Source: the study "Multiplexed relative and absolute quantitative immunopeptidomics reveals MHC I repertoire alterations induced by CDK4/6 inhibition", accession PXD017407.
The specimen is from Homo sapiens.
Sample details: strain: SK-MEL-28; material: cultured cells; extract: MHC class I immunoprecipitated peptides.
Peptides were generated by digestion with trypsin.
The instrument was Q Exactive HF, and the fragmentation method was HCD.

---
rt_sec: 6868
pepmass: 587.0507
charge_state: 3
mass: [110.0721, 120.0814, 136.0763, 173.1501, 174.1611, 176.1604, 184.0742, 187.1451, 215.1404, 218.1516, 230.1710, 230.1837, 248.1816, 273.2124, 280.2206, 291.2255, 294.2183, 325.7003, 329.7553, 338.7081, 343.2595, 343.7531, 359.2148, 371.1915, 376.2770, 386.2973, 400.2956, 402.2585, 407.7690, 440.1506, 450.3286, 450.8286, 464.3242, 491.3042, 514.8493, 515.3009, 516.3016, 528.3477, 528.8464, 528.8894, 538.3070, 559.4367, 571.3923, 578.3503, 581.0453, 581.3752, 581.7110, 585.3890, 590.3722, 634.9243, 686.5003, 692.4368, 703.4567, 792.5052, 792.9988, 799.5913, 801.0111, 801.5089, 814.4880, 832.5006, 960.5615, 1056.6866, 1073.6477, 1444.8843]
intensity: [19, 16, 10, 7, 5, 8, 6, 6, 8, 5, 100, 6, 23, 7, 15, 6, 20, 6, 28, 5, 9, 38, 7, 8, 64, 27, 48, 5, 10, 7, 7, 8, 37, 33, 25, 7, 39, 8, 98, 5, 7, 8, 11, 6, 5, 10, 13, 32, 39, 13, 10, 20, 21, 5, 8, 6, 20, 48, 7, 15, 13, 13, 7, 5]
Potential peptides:
- (+229.16)-K(+229.16)VIQEIVDK(+229.16), probability 99%
Calculated monoisotopic mass: 1758.1224 Da | Intensity explained: 60% | Cleavages seen: 8 of 8 | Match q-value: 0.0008 | Peptide ends: one end was not made by the enzyme | Residues whose order the peaks leave open: none
Peak labels: tag ion 230.17, b5 2+ 528.85, y1 376.28, b3 2+ 400.30, y3 590.37, b2 2+ 343.75, b4 2+ 464.32, y2 491.30, b6 2+ 585.39, y4 703.46, b1 2+ 294.22, b8 2+ 692.44, y5 832.50, precursor-NH3 3+ iso1 581.71, y6 960.56, b5 1056.69, b7 2+ 634.92, precursor-NH3 3+ 581.38, b2 686.50, internal-IQE 371.19, a1 559.44, y7 1073.65, y5-H2O 814.49, y8-NH3 2+ 578.35, b3 799.59, precursor-H2O 3+ 581.05